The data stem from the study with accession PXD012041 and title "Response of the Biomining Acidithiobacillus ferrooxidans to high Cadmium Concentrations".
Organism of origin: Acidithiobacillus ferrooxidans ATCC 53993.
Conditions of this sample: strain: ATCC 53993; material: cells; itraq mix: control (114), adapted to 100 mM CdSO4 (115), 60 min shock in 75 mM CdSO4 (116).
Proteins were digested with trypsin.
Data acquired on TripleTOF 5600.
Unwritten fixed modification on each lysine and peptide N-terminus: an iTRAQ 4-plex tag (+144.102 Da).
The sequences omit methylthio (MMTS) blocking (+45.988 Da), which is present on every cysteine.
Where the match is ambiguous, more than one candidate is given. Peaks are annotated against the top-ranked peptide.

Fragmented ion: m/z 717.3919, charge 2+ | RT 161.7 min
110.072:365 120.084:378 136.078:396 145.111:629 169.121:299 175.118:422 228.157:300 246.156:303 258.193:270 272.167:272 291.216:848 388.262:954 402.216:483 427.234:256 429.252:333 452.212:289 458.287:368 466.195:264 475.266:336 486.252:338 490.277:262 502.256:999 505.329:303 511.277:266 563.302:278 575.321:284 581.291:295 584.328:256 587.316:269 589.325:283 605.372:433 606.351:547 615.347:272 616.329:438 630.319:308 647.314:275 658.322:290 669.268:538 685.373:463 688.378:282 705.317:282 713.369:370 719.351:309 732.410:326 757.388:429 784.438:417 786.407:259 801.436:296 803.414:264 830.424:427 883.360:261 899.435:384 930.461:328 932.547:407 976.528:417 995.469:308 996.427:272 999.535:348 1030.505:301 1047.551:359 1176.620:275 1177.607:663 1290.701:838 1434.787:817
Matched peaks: y1 at 175.118 | y2 at 246.156 | b1 at 258.193 | b3 at 502.256 | y5 at 605.372 | b4 at 615.347 | y8 at 932.547 | b7 at 976.528 | y10 at 1176.620
Best match: IEDLVDFIVAR (good)
PTMs: only the fixed ones | Error: -24.8 ppm | Explained intensity: 15% | Protein: Flavin prenyltransferase UbiX (ubiX, A0A179BKN1) | Position in protein: 178-188 | Organism: Acidithiobacillus ferrooxidans | Measured neutral mass: 1432.769 Da | Residues the ladder does not order: E2-D3, V5-D6, I8-V9